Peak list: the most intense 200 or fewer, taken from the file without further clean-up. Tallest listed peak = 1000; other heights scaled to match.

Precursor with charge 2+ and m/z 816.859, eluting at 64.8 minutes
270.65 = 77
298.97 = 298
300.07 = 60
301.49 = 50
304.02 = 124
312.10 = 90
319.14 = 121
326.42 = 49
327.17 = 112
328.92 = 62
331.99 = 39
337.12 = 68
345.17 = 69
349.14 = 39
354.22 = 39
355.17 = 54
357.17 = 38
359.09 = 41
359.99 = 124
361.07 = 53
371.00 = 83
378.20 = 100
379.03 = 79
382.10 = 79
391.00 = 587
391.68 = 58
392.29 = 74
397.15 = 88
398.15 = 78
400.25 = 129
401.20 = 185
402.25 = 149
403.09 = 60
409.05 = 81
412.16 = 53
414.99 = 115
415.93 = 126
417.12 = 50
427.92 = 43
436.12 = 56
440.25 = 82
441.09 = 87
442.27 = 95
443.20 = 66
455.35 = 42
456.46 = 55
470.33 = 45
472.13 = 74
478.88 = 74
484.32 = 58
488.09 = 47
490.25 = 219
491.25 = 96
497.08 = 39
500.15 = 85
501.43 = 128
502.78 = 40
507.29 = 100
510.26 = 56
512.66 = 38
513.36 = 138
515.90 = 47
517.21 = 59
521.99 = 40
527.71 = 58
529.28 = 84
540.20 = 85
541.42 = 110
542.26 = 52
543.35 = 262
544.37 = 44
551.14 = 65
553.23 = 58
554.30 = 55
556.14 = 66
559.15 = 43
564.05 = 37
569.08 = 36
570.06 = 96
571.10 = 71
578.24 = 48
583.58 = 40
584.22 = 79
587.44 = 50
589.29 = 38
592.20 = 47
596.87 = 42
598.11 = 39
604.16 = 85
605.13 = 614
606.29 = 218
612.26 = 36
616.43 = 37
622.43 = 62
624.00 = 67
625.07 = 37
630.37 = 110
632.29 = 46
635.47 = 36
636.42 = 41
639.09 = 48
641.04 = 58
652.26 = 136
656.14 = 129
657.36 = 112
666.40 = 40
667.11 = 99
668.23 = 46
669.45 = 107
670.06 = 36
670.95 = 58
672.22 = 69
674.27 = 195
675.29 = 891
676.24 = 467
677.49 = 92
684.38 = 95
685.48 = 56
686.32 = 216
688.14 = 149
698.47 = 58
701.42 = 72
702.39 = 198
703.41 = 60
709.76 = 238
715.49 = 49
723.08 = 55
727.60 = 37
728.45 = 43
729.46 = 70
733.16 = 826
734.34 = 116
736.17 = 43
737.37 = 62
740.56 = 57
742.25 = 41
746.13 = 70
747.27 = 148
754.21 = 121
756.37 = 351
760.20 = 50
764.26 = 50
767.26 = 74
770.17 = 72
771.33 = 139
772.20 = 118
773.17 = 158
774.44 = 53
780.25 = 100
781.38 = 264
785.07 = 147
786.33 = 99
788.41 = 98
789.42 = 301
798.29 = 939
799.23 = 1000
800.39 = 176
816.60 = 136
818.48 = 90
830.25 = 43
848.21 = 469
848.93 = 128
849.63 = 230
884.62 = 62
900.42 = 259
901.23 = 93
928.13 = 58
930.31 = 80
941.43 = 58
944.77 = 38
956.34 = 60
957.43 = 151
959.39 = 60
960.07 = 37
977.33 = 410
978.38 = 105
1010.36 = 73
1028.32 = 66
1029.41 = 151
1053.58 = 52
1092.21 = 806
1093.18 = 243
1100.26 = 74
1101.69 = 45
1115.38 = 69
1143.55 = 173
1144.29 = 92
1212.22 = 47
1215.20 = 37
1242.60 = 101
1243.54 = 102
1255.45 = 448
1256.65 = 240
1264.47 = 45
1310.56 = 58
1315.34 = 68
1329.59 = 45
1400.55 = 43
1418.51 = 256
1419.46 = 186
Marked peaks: y2 at 304.02, y3 at 391.00, y4 at 490.25, y5 at 605.13, y7 at 733.16, y8 at 848.21, y9 at 977.33, y10 at 1092.21, y11 at 1255.45, y12 at 1418.51, y12^2 at 709.76, b3 at 378.20, b5 at 656.14, b6 at 785.07, b7 at 900.42, b8 at 957.43, b9 at 1028.32, b10 at 1143.55, b11 at 1242.60, b12 at 1329.59, y8-18 at 830.25, b3-18 at 359.99, b6-18 at 767.26, b9-18 at 1010.36, y4 M+1 at 491.25, y5 M+1 at 606.29, y7 M+1 at 734.34, b7 M+1 at 901.23, y9 M+1 at 978.38, y10 M+1 at 1093.18, y12 M+1 at 1419.46
Peptide call: ITYYDEDGADVSER (99%)
Modified residues: none
Molecular formula: C69H101N17O29
Matched intensity: 31%
Organism: Escherichia coli
Precursor neutral mass: 1631.703 Da
Order taken from the database: I1-T2, E13-R14

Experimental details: The analysed material came from Escherichia coli. Recorded for this sample: material: cells. Proteolytic enzyme: trypsin. Data were collected with CID fragmentation on LTQ Orbitrap Elite. Fragment m/z values are accurate only to about 0.5.